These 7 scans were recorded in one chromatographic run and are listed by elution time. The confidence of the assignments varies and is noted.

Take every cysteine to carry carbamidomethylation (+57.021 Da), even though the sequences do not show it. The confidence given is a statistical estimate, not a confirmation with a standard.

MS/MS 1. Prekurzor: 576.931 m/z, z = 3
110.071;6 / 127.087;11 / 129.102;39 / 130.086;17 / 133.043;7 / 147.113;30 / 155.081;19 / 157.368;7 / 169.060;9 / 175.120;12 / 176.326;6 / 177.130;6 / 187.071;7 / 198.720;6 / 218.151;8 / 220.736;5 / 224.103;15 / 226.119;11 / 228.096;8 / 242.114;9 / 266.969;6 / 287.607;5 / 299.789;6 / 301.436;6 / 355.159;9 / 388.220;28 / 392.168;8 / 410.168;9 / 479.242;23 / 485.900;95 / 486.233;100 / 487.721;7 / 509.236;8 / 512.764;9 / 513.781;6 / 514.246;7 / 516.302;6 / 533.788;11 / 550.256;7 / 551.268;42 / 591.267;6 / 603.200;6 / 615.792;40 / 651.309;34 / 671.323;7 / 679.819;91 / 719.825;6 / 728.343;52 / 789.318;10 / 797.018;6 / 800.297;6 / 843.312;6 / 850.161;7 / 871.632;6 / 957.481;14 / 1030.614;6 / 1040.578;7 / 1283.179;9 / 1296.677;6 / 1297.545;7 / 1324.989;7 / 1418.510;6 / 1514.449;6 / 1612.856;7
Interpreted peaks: {"127.09": "int(PG-CO)", "129.10": "y_1-H2O", "130.09": "y_1-NH3", "147.11": "y_1", "155.08": "int(PG)", "169.06": "b_2-H2O", "187.07": "b_2", "218.15": "y_2", "224.10": "int(GSP-H2O)", "226.12": "int(PGA)", "242.11": "int(GSP)", "355.16": "int(PGAE)", "388.22": "y_4", "410.17": "b_5-H2O", "479.24": "y_10²⁺", "485.90": "y_16³⁺", "486.23": "y_16³⁺ isotope", "514.25": "y_11-NH3²⁺", "551.27": "y_12²⁺", "615.79": "y_13²⁺", "651.31": "y_14²⁺", "679.82": "y_15²⁺", "719.83": "y_16-NH3²⁺", "728.34": "y_16²⁺", "957.48": "y_10"}
Possible peptides:
1. EGSPGAEGSP[Oxidation]GRDGAP[Oxidation]GAK 0.70
2. something unlisted 0.30

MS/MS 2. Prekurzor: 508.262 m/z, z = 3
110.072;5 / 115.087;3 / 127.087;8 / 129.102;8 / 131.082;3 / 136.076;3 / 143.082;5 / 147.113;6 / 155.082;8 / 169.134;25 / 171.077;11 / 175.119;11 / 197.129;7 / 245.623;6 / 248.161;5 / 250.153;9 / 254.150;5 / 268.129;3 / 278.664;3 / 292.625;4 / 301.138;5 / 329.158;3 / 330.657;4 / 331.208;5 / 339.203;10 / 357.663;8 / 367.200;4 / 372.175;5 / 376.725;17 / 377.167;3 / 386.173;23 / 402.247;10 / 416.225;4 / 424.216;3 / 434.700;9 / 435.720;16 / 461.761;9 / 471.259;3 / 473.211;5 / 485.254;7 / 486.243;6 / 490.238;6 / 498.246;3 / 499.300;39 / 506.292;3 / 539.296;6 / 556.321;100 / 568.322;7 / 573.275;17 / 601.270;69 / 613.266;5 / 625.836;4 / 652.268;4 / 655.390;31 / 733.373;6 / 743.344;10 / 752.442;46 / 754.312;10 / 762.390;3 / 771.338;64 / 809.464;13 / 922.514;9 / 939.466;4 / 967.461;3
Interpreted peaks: {"127.09": "int(GP-CO)", "143.08": "int(P[Oxidation]G-CO)", "155.08": "int(GP)", "169.13": "int(PV-CO)", "171.08": "int(P[Oxidation]G)", "175.12": "y_1", "197.13": "int(PV)", "250.15": "y_5²⁺", "254.15": "int(GPV)", "268.13": "int(P[Oxidation]GP)", "278.66": "y_6²⁺", "292.63": "b_6-NH3²⁺", "301.14": "b_6²⁺", "329.16": "b_3", "331.21": "y_3", "357.66": "b_7²⁺", "367.20": "int(P[Oxidation]GPV)", "376.73": "y_8²⁺", "377.17": "b_8-H2O²⁺", "386.17": "b_8²⁺", "402.25": "y_4", "434.70": "b_9²⁺", "461.76": "y_10²⁺", "473.21": "b_5", "499.30": "y_5", "539.30": "y_6-NH3", "556.32": "y_6", "573.28": "a_6", "601.27": "b_6", "655.39": "y_7", "743.34": "a_8", "752.44": "y_8", "754.31": "b_8-NH3", "771.34": "b_8", "809.46": "y_9", "922.51": "y_10", "939.47": "a_10", "967.46": "b_10"}
Possible peptides:
1. DGRSGQP[Oxidation]GPVGPAGVR 0.90
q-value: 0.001 | Protein's organism: Mus musculus | Residues the ladder does not order: D1-R3, S4-G5, G14-V15

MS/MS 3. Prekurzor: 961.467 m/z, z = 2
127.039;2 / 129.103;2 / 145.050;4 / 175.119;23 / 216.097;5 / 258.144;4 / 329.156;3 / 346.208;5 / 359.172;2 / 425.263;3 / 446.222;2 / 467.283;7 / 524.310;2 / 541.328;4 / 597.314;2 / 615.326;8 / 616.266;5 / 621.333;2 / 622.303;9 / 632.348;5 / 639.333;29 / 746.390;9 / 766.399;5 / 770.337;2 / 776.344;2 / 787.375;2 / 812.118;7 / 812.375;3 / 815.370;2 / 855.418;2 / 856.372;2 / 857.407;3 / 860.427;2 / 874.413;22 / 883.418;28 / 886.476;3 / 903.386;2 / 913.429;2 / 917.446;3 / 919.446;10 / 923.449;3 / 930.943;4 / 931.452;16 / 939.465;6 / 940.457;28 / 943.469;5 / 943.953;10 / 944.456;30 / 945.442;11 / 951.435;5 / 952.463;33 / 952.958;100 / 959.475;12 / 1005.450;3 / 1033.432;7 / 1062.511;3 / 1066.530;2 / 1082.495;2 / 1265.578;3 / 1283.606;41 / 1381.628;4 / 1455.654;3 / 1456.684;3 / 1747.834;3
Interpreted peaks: {"175.12": "y_1", "258.14": "int(GTV)", "329.16": "int(RGD)", "467.28": "b_4", "524.31": "b_5", "622.30": "b_6-NH3", "639.33": "b_6", "874.41": "b_18²⁺", "883.42": "y_18²⁺", "952.46": "prec-H2O²⁺", "952.96": "prec-NH3²⁺", "1066.53": "b_11", "1283.61": "y_13", "1455.65": "y_15", "1747.83": "b_18"}
Possible peptides:
1. RGPRGDP[Oxidation]GTVGPP[Oxidation]GPMGER 0.30
2. something unlisted 0.70

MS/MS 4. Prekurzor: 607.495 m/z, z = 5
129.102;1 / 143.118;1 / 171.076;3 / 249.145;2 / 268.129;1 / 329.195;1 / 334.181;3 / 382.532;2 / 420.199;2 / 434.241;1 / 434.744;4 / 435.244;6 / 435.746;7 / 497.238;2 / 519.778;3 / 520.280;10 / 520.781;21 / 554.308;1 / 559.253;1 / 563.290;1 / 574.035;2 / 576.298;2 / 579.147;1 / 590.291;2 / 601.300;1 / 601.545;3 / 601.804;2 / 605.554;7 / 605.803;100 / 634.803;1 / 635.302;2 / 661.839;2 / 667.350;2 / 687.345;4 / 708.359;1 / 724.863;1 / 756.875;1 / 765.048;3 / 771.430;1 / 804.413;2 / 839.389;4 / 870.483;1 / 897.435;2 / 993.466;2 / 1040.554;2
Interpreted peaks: {"249.15": "y_5²⁺", "329.20": "y_3", "334.18": "y_7²⁺", "420.20": "b_8²⁺", "497.24": "b_10²⁺", "554.31": "y_6", "667.35": "y_7", "839.39": "b_8", "993.47": "b_10"}
Possible peptides:
1. GHRGFP[Oxidation]GNPGPP[Oxidation]GSP[Oxidation]GAAGHQGAIGSP[Oxidation]GPAGPR 0.35
2. something unlisted 0.65

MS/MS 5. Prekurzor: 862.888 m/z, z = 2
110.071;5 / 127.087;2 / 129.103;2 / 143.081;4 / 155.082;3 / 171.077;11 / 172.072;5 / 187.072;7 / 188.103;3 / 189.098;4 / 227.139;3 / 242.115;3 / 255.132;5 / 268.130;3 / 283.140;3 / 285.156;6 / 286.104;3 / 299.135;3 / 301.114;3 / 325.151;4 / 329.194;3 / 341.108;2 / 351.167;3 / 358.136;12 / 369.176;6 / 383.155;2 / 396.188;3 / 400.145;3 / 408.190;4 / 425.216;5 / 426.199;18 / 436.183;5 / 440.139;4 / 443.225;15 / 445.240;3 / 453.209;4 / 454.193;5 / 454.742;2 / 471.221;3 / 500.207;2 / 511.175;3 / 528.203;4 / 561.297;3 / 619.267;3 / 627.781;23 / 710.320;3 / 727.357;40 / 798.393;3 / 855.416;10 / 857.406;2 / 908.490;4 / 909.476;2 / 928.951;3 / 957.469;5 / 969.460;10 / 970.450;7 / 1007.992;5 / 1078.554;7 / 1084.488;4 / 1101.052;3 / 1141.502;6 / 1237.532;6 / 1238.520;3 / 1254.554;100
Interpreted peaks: {"127.09": "int(GP-CO)", "143.08": "int(P[Oxidation]G-CO)", "155.08": "int(GP)", "171.08": "int(P[Oxidation]G)", "172.07": "int(NG)", "187.07": "b_2", "227.14": "int(LP[Oxidation])", "242.12": "int(GAP[Oxidation])", "268.13": "int(P[Oxidation]GP)", "285.16": "int(NGL)", "286.10": "int(P[Oxidation]GD)", "299.14": "int(GAP[Oxidation]G)", "301.11": "b_3", "329.19": "y_3", "341.11": "b_4-NH3", "358.14": "b_4", "400.15": "int(P[Oxidation]GDN)", "443.23": "a_5", "453.21": "b_5-H2O", "454.19": "b_5-NH3", "471.22": "b_5", "528.20": "int(P[Oxidation]GDNGA)", "619.27": "y_13-NH3²⁺", "627.78": "y_13²⁺", "727.36": "y_7", "798.39": "y_8", "855.42": "y_9", "969.46": "y_10", "1084.49": "y_11", "1141.50": "y_12", "1237.53": "y_13-NH3", "1254.55": "y_13"}
Possible peptides:
1. GENGLP[Oxidation]GDNGAP[Oxidation]GPMGPR 0.60
2. GENGLP[Oxidation]GDNGAPGPM[Oxidation]GPR 0.05
3. something unlisted 0.35
The doubt is over which residue is modified.

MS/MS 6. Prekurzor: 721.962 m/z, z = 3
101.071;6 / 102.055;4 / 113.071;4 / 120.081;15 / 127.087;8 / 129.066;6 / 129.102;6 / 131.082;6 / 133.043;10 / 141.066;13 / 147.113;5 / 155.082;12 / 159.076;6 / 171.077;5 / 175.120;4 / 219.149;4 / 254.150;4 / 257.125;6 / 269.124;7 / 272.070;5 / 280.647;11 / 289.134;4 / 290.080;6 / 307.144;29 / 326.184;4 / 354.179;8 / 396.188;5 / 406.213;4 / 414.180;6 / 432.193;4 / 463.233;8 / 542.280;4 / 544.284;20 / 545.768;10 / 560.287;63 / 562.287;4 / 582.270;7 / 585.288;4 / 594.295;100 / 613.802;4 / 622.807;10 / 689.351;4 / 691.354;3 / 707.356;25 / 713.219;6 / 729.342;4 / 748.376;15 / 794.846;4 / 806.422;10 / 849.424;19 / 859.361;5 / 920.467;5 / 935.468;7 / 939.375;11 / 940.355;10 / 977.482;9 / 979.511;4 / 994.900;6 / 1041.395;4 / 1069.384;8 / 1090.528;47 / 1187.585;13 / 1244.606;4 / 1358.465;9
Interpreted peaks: none made
Possible peptides: unassigned

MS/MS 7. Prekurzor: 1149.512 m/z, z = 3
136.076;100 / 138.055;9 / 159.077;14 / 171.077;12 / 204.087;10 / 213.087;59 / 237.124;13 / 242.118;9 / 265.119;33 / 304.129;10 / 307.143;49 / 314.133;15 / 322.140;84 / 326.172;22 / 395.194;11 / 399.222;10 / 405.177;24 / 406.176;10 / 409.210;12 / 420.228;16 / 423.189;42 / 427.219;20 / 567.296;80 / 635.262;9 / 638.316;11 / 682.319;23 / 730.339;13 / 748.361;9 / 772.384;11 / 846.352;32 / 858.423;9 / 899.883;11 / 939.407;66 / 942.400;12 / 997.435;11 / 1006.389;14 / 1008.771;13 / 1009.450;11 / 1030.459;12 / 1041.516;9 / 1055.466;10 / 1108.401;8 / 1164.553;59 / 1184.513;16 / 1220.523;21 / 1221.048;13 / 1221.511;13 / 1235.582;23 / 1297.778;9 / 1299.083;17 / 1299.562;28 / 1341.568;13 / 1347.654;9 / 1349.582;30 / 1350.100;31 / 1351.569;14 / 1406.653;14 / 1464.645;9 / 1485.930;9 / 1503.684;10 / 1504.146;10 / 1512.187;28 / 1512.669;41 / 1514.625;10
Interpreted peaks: {"136.08": "immonium Y", "159.08": "b_2", "213.09": "int(PD)", "237.12": "int(YT-CO)", "265.12": "int(YT)", "304.13": "b_3-H2O", "307.14": "y_2", "314.13": "int(TPD)", "322.14": "b_3", "326.17": "int(PDI)", "395.19": "a_4", "405.18": "b_4-H2O", "420.23": "y_3", "423.19": "b_4", "427.22": "int(TPDI)", "567.30": "y_4", "635.26": "b_6", "682.32": "y_5", "730.34": "b_7-H2O", "748.36": "b_7", "939.41": "y_7", "997.44": "y_16²⁺", "1164.55": "y_9", "1184.51": "y_19²⁺", "1220.52": "b_12-H2O", "1235.58": "y_10", "1299.08": "y_22²⁺", "1349.58": "y_23²⁺", "1503.68": "y_26-NH3²⁺", "1512.19": "y_26²⁺"}
Possible peptides:
1. TGYTPDITGTACVDLNECNQAPKPCN[Deamidated]FICK via the M+1 peak 0.30
2. TGYTPDITGTACVDLN[Deamidated]ECNQAPKPCN[Deamidated]FICK 0.25
3. TGYTPDITGTACVDLNECN[Deamidated]QAPKPCN[Deamidated]FICK 0.20
4. TGYTPDITGTACVDLNECNQ[Deamidated]APKPCN[Deamidated]FICK 0.10
5. something unlisted 0.15
Protein's organism: Mus musculus

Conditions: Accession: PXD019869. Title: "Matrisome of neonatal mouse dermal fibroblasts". Organism of origin: Mus musculus. The study compares the protein composition of extracellular matrices deposited in vitro by neonatal mouse dermal fibroblasts from wild-type, Spag17 heterozygous and Spag17 knockout mice. Cell-derived matrices were decellularized and analysed by label-free LC-MS/MS proteomics. Sample details: material: extracellular matrix deposited by neonatal dermal fibroblasts; genotype: wild type; extract: decellularized matrix, urea solubilized, deglycosylated, Lys-C/trypsin digest. Digestion: trypsin. Measured on LTQ Orbitrap Velos.